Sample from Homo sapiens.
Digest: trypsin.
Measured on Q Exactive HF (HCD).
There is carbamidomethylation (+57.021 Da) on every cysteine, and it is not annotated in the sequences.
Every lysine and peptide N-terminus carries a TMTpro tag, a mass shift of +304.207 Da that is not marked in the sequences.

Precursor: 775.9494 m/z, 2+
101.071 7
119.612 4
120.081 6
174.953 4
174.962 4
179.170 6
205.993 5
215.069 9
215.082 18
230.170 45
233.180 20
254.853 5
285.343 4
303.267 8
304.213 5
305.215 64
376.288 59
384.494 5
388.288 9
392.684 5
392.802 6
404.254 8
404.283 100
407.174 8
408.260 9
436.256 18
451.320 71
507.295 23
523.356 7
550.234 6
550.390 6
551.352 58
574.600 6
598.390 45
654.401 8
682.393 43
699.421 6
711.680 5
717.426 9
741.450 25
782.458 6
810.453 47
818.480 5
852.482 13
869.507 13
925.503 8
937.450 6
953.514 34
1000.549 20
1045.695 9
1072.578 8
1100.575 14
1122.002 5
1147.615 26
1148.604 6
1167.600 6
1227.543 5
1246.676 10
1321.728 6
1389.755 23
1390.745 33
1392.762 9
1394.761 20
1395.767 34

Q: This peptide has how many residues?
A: The peptide is 7 residues long.

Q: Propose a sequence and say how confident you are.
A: VFMQE[+14.0157]FK, 90%

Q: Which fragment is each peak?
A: 101.07 = Imm-Q; 120.08 = Imm-F; 305.22 = tag ion; 376.29 = a1; 404.28 = b1; 407.17 = FMQ internal; 451.32 = y1; 523.36 = a2; 550.23 = FMQE[+14.0157] internal; 551.35 = b2; 598.39 = y2; 654.40 = a3; 682.39 = b3; 741.45 = y3; 782.46 = a4; 810.45 = b4; 852.48 = y4-NH3; 869.51 = y4; 953.51 = b5; 1000.55 = y5; 1072.58 = a6; 1100.58 = b6; 1147.62 = y6

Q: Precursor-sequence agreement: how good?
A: Against the calculated m/z of 775.9485, the error is +1.2 ppm.

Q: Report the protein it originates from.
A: Actin-related protein 2/3 complex subunit 2 (ARPC2, O15144), residues 180 to 186.